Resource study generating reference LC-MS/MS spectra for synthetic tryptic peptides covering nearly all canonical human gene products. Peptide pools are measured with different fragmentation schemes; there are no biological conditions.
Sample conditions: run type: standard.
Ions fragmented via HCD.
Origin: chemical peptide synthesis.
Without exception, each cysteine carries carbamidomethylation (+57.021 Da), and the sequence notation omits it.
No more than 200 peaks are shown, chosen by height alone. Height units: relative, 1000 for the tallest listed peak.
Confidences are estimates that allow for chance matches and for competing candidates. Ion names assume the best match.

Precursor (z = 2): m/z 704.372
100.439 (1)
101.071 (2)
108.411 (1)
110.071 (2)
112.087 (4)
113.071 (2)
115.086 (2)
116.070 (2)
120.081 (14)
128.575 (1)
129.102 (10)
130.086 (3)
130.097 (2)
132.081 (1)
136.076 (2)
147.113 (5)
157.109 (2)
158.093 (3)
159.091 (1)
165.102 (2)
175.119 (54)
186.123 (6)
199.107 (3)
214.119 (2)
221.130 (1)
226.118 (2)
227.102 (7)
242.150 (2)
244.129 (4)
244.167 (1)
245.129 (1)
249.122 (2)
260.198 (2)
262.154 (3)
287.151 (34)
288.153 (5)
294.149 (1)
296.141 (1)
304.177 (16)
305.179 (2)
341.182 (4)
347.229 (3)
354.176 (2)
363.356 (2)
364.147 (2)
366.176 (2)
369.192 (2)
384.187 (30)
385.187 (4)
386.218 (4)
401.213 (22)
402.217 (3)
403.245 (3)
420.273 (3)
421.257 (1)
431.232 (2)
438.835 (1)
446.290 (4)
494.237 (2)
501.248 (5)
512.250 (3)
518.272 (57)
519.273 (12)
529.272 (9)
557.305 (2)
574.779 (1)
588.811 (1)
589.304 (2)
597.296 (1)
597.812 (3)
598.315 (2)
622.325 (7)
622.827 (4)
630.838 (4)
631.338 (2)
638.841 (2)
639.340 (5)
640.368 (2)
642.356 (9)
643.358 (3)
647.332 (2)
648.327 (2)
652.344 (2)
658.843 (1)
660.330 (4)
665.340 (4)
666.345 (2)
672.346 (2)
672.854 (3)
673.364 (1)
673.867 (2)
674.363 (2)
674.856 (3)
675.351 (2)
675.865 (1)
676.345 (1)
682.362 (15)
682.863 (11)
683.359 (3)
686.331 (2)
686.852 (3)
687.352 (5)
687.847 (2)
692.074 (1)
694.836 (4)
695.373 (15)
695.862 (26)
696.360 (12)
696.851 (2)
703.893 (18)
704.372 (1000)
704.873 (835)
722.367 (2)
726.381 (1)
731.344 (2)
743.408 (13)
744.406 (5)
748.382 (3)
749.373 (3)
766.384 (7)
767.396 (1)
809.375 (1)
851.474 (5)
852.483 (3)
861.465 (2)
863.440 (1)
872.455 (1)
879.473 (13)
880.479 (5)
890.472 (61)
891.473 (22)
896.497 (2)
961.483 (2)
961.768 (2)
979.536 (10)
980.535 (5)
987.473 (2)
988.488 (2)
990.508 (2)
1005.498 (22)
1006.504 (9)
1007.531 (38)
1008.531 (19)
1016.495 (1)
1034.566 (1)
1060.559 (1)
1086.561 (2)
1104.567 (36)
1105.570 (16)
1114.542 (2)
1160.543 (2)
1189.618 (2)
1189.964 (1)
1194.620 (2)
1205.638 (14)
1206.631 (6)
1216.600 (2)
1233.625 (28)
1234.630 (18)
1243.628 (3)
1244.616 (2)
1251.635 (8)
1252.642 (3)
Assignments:
175.119: y1 +R
401.213: y3 +PE
529.272: y4 +Q
642.356: y5 +L
743.408: y6 +T
890.472: y7 +F
1005.498: y8 +D
630.838: y10^2+ +RV
304.177: b2 +FR
403.245: b3 +V
518.272: b4 +D
665.340: b5 +F
766.384: b6 +T
879.473: b7 +L
1007.531: b8 +Q
1233.625: b10 +PE
157.109: y1-18
158.093: y1-17
384.187: y3-17
512.250: y4-17
726.381: y6-17
872.455: y7-18
622.325: y10-17^2+
287.151: b2-17
386.218: b3-17
501.248: b4-17
647.332: b5-18
748.382: b6-18
861.465: b7-18
431.232: b7-18^2+
990.508: b8-17
1216.600: b10-17
851.474: a7
979.536: a8
1205.638: a10
695.373: precursor-18^2+
695.862: precursor-17^2+
704.372: precursor^2+
199.107: internal PE-28
221.130: internal FT-28
226.118: internal QP
227.102: internal PE
242.150: internal LQ
249.122: internal FT
364.147: internal DFT
101.071: immonium Q
112.087: immonium R-17
120.081: immonium F
288.153: b2-17 13C
305.179: b2 13C
385.187: y3-17 13C
402.217: y3 13C
519.273: b4 13C
622.827: y10-17^2+ 13C
631.338: y10^2+ 13C
643.358: y5 13C
666.345: b5 13C
696.360: precursor-17^2+ 13C
704.873: precursor^2+ 13C
744.406: y6 13C
852.483: a7 13C
880.479: b7 13C
891.473: y7 13C
980.535: a8 13C
1006.504: y8 13C
1008.531: b8 13C
1206.631: a10 13C
1234.630: b10 13C
Proposed peptide: FRVDFTLQPER - high
Mods: none
Elemental formula: C64H98N18O18
Cleavages seen: 9 of 10
Measured neutral mass: 1406.729 Da